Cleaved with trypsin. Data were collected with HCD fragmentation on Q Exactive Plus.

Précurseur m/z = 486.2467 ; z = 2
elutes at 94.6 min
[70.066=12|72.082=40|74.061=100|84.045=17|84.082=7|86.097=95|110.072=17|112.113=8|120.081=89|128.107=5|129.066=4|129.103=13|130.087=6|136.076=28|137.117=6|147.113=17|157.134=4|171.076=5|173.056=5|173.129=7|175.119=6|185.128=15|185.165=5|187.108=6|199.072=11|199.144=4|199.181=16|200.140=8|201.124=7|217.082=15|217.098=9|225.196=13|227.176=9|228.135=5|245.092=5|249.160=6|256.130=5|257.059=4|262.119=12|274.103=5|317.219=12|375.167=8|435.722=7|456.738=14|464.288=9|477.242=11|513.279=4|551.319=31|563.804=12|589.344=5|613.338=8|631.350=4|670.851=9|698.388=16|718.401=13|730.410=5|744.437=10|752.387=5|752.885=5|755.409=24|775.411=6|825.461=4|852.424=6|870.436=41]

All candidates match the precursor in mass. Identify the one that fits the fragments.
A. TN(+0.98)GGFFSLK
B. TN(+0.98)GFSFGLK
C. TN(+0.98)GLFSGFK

The answer is B. The b and y ions that match come to 7 for A, 10 for B and 7 for C.

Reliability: firm
Peak identities:
| m/z | ion |
|---|---|
| 147.113 | y1 |
| 317.219 | y3 |
| 464.288 | y4 |
| 551.319 | y5 |
| 698.388 | y6 |
| 755.409 | y7 |
| 870.436 | y8 |
| 435.722 | y8(2+) |
| 217.082 | b2 |
| 274.103 | b3 |
| 129.103 | y1-H2O |
| 130.087 | y1-NH3 |
| 852.424 | y8-H2O |
| 199.072 | b2-H2O |
| 74.061 | a1 |
| 477.242 | precursor-H2O(2+) |
| 173.056 | internal N(+0.98)G |
| 84.082 | immonium K-NH3 |
| 86.097 | immonium L/I |
| 120.081 | immonium F |